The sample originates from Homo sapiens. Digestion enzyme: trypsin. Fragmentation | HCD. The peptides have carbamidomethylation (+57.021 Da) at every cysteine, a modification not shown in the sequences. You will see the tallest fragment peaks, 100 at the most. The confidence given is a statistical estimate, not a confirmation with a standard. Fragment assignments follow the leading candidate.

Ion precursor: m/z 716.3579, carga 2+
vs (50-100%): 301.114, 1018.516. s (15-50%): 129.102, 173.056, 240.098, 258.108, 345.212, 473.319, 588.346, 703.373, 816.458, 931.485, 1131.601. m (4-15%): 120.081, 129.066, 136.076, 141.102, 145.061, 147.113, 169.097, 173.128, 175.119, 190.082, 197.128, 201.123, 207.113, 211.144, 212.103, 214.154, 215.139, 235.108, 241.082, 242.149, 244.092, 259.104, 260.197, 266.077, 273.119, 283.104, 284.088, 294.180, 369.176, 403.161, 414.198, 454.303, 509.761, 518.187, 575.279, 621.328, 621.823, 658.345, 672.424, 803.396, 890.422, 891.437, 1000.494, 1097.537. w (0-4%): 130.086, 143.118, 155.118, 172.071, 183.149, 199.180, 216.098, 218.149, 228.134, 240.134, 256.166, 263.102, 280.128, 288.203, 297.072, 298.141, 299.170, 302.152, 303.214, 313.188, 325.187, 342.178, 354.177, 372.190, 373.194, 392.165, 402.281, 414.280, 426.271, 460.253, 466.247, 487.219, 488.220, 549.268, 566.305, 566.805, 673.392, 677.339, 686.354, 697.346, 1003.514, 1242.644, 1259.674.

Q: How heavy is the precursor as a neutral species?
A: Taking the proton mass 1.00728 off the m/z and then multiplying by 2 gives 1430.701 Da.

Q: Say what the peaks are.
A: {"y1 +K": 147.113, "y2 +R": 303.214, "y3 +V": 402.281, "y4 +A": 473.319, "y5 +D": 588.346, "y6 +D": 703.373, "y7 +I": 816.458, "y8 +D": 931.485, "y8 2+": 466.247, "y9 +S": 1018.516, "y9 2+": 509.761, "y10 +I": 1131.601, "y10 2+": 566.305, "b1 +[+43.0058]-E": 173.056, "b2 +Q": 301.114, "b3 +I": 414.198, "y1-H2O": 129.102, "y1-NH3": 130.086, "y6-NH3": 686.354, "y11-NH3": 1242.644, "y11-H2O 2+": 621.328, "y11-NH3 2+": 621.823, "b2-H2O": 283.104, "b2-NH3": 284.088, "a1": 145.061, "a2": 273.119, "int(IS-CO)": 173.128, "int(IS)": 201.123, "int(QI-CO)": 214.154, "int(QI)": 242.149, "y10 2+ isotope": 566.805}

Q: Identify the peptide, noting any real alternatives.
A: [+43.0058]-EQISDIDDAVRK
Confidence in the match: high, 99%
Not ruled out: nothing close

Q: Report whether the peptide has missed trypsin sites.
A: 1; cleavage was missed after R11.